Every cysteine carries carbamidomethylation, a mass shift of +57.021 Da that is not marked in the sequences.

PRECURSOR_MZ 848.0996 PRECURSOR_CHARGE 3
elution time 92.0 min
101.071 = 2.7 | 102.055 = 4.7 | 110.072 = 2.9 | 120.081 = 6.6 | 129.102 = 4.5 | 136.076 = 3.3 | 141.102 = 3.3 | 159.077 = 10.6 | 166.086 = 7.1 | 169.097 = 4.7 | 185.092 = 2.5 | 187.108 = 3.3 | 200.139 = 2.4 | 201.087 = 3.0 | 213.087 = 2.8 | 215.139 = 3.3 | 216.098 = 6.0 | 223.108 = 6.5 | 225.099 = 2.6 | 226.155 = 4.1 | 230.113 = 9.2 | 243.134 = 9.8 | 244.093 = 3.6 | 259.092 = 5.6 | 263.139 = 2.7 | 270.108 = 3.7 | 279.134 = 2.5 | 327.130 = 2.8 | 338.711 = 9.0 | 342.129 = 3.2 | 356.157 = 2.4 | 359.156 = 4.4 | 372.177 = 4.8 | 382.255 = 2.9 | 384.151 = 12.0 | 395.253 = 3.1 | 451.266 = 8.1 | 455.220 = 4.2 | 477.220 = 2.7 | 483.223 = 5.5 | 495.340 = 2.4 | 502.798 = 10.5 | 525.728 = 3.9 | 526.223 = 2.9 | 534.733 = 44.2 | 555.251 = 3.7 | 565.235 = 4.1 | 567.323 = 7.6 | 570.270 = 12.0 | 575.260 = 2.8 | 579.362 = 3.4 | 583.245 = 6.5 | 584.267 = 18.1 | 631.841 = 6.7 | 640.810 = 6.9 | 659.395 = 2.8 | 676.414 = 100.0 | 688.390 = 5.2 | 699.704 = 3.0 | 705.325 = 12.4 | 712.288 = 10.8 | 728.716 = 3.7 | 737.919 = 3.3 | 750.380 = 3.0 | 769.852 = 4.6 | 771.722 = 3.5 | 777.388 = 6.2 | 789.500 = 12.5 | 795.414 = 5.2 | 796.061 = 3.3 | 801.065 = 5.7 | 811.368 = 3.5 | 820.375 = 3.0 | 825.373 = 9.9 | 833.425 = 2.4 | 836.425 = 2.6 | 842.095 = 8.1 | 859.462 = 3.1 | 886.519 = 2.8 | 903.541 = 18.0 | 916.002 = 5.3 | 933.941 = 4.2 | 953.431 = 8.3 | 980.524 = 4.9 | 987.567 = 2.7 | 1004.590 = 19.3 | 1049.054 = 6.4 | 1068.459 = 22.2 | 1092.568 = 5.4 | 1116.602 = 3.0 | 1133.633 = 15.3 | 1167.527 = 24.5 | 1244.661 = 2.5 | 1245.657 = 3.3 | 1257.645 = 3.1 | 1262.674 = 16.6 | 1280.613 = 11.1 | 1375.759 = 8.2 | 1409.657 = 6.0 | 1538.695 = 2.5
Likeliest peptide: TGAESHELQDVLEETNIPKRLY [very strong]
Modifications: none
Mass error: +2.3 ppm
Intensity explained: 80%
Cleavages seen: 18 of 21
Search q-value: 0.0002
From protein: Lon protease homolog, mitochondrial (LONP1, P36776)
Protein positions: 339-360
Protein's organism: Homo sapiens
What each peak is: {"y5+": 676.414, "b10++": 534.733, "b11+": 1167.527, "b10+": 1068.459, "y8+": 1004.590, "b11++": 584.267, "y7+": 903.541, "y10+": 1262.674, "y9+": 1133.633, "y6+": 789.500, "b13++": 705.325, "b12+": 1280.613, "b7+": 712.288, "b2+": 159.077, "y8++": 502.798, "b8+": 825.373, "internal EL": 243.134, "b3+": 230.113, "y5++": 338.711, "b9+": 953.431, "y11+": 1375.759, "parent-H2O+++": 842.095, "y3+": 451.266, "y9++": 567.323, "b12++": 640.810, "y10++": 631.841, "b6+": 583.245, "y17++": 1049.054, "b13+": 1409.657, "internal TN": 216.098, "internal EE": 259.092, "y18++": 1092.568, "y15++": 916.002, "y16++": 980.524, "internal LEE": 372.177, "Imm-E": 102.055, "b14++": 769.852, "b4+": 359.156, "b17++": 933.941, "internal PK": 226.155, "b6-H2O+": 565.235, "b10-H2O++": 525.728, "a6+": 555.251, "internal QD": 244.093, "b15-H2O++": 811.368, "y4+": 579.362, "y12++": 737.919, "y10-NH3+": 1245.657, "Imm-Y": 136.076, "internal EL-CO": 215.139, "y14++": 859.462, "y6++": 395.253, "b15++": 820.375, "internal AE": 201.087, "y9-NH3+": 1116.602, "Imm-H": 110.072, "internal PKR": 382.255, "b10-NH3++": 526.223, "y7-NH3+": 886.519, "b11-H2O++": 575.260, "Imm-Q": 101.071, "y8-NH3+": 987.567, "b9++": 477.220, "internal SH": 225.099, "y10-H2O+": 1244.661, "b14+": 1538.695, "internal IPKR": 495.340}

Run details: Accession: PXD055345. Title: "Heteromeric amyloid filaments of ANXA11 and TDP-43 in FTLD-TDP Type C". The sample derives from Homo sapiens. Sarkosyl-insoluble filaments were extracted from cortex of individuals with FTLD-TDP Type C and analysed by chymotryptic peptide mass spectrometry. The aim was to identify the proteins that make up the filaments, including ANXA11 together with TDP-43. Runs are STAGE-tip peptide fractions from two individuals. Conditions of this sample: material: prefrontal cortex, sarkosyl-insoluble filament extract; clinical group: FTLD-TDP type C; extract: sarkosyl-insoluble, chymotrypsin digest; fraction: 3. Digestion was done with chymotrypsin. The peptide ions were fragmented by HCD; the mass spectrometer was Q Exactive Plus.